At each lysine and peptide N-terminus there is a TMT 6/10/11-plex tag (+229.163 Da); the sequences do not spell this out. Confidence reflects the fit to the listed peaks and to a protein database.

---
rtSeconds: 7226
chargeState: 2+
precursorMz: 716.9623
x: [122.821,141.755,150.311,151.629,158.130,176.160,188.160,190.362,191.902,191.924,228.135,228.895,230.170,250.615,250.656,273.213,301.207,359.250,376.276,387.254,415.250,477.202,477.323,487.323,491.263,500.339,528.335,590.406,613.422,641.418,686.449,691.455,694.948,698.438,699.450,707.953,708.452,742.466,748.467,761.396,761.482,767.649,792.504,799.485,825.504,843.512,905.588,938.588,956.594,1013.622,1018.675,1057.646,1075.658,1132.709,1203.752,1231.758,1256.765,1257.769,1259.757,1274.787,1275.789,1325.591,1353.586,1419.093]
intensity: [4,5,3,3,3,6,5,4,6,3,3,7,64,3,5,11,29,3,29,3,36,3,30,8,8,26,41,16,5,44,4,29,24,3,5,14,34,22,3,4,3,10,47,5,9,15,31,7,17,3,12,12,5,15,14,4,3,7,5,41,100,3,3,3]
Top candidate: ANLLTTLTK, 0.99
Theoretical neutral mass: 1431.9067 Da
Intensity explained: 65%
Bond coverage: 8 of 8
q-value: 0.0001
Organism: Lacticaseibacillus rhamnosus
Labelled peaks: 230.170 -> whole tag, 792.504 -> y5, 641.418 -> b4, 528.335 -> b3, 415.250 -> b2, 708.452 -> precursor-NH3^2, 905.588 -> y6, 477.323 -> y2, 301.207 -> b1, 691.455 -> y4, 376.276 -> y1, 500.339 -> a3, 742.466 -> b5, 956.594 -> b7, 590.406 -> y3, 1132.709 -> y8, 843.512 -> b6, 707.953 -> precursor-H2O^2, 1057.646 -> b8, 1018.675 -> y7, 273.213 -> a1, 825.504 -> b6-H2O, 938.588 -> b7-H2O, 613.422 -> a4, 228.135 -> int(NL), 387.254 -> a2, 359.250 -> y1-NH3

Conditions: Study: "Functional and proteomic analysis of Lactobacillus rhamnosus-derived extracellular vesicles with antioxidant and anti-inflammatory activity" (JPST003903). Sample origin: Lacticaseibacillus rhamnosus. Recorded for this sample: strain: BS-Pro-8 (KCTC 15876BP); material: bacterial vesicles (extracellular vesicles and cell-derived vesicles, pooled); method: TMT 6-plex, nano-LC C18, Orbitrap Exploris 480; tmt channels: extracellular vesicles and cell-derived vesicles. Digestion protease: trypsin. Precursor fragmentation: HCD.